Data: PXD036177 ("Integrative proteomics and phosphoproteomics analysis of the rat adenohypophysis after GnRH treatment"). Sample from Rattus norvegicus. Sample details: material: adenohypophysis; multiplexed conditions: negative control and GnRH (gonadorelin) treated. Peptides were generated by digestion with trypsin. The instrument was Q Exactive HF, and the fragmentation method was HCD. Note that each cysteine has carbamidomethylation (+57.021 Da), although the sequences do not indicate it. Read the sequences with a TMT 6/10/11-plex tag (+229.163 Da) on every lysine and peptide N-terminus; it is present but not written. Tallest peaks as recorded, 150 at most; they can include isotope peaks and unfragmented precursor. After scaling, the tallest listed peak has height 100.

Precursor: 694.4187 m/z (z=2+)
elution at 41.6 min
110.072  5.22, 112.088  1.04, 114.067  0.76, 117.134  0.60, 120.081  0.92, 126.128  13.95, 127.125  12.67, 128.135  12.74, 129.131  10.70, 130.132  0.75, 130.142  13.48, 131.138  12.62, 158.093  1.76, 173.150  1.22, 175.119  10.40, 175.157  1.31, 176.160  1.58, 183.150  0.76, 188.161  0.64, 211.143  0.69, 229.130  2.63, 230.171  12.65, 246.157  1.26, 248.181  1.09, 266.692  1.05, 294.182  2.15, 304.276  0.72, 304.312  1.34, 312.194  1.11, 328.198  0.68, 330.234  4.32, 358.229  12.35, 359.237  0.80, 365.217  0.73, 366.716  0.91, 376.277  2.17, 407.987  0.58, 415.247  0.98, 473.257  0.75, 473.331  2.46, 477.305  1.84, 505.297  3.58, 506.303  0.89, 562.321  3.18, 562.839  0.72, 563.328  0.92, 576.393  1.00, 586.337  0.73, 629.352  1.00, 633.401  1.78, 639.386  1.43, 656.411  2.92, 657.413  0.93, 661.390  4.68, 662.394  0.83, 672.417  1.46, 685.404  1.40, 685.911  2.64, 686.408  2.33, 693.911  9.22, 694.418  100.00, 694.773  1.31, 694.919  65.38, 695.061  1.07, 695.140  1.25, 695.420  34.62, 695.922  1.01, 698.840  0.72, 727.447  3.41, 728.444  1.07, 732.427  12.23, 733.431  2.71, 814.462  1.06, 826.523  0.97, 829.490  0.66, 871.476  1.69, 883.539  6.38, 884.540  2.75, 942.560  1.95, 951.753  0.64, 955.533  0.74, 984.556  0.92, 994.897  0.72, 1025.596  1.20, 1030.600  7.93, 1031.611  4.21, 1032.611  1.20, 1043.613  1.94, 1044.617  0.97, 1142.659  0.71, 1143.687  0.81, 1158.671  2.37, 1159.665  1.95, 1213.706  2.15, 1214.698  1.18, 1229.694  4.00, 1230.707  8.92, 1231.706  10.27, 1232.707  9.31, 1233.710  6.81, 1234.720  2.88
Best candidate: QFGVAPLTVAR
Reliability: 99%
Theoretical neutral mass: 1386.8186 Da
Error: +3.0 ppm
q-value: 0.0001
Measured neutral mass: 1386.823 Da
Residues whose order the peaks leave open: none
Annotated peaks: 694.418 precursor++, 694.919 precursor++ iso1, 695.420 precursor++ iso2, 126.128 reporter ion, 130.142 reporter ion, 128.135 reporter ion, 127.125 reporter ion, 230.171 whole tag, 131.138 reporter ion, 358.229 b1, 732.427 b5, 129.131 reporter ion, 175.119 y1, 1030.600 y10, 883.539 y9, 661.390 b4, 330.234 a1, 1031.611 y10 iso1, 505.297 b2, 727.447 y7, 562.321 b3, 656.411 y6, 884.540 y9 iso1, 733.431 b5 iso1, 685.911 precursor-NH3++, 229.130 y2-NH3, 686.408 precursor-NH3++ iso1, 294.182 int PLT-H2O, 1213.706 b10, 942.560 b7, 1043.613 b8, 477.305 a2, 158.093 y1-NH3, 639.386 y6-NH3, 685.404 precursor-H2O++, 246.157 y2, 1025.596 b8-H2O, 1032.611 y10 iso2, 312.194 int PLT, 728.444 y7 iso1, 112.088 Imm-R-NH3, 695.922 precursor++ iso3, 826.523 y8, 1044.617 b8 iso1, 657.413 y6 iso1, 120.081 Imm-F, 563.328 b3 iso1, 506.303 b2 iso1, 662.394 b4 iso1, 183.150 int PL-CO, 130.132 reporter ion, 211.143 int PL, 328.198 y3-NH3, 829.490 b6